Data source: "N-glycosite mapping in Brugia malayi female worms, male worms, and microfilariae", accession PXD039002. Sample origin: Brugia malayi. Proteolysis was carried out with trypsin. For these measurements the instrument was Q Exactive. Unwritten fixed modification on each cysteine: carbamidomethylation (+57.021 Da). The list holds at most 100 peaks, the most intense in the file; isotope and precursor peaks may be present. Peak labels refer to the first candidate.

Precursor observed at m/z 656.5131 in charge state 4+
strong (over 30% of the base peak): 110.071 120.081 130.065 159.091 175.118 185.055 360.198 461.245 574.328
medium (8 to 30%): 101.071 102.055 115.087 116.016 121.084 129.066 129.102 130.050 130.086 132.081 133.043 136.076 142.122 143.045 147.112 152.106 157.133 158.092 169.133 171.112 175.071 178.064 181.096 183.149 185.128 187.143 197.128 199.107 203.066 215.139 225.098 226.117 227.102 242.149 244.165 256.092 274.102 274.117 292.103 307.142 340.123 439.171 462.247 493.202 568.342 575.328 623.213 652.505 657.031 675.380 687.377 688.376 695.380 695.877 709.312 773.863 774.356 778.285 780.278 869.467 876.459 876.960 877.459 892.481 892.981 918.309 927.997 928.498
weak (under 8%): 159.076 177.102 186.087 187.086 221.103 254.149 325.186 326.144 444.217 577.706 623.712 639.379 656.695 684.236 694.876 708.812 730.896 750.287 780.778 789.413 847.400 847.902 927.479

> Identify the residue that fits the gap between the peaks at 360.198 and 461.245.
Measured gap 101.047 versus residue mass 101.048: a match to threonine (T).

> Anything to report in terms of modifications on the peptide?
Negative.

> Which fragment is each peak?
- y1 +R, 175.12
- y3 +GQ, 360.20
- y4 +T, 461.25
- y5 +L, 574.33
- y6 +T, 675.38
- y7 +N, 789.41
- b3 +DWH, 439.17
- b6 +SDH, 778.29
- b9²⁺ +FCC, 623.21
- b11²⁺ +WQ, 780.28
- y1-NH3, 158.09
- y4-NH3, 444.22
- a2, 274.12
- a6, 750.29
- internal-HSD, 340.12
- imm. Q, 101.07
- imm. H, 110.07
- imm. F, 120.08
- imm. C(cam), 133.04
- imm. W, 159.09
- imm. F+i, 121.08
- y4+i, 462.25
- y5+i, 575.33
- b9²⁺+i, 623.71
- b11²⁺+i, 780.78

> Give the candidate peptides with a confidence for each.
DWHSDHFCCWQCDNTLTGQR
Confidence in the match: confident
Not ruled out: none found

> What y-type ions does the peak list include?
y1, y3, y4, y5, y6 and y7.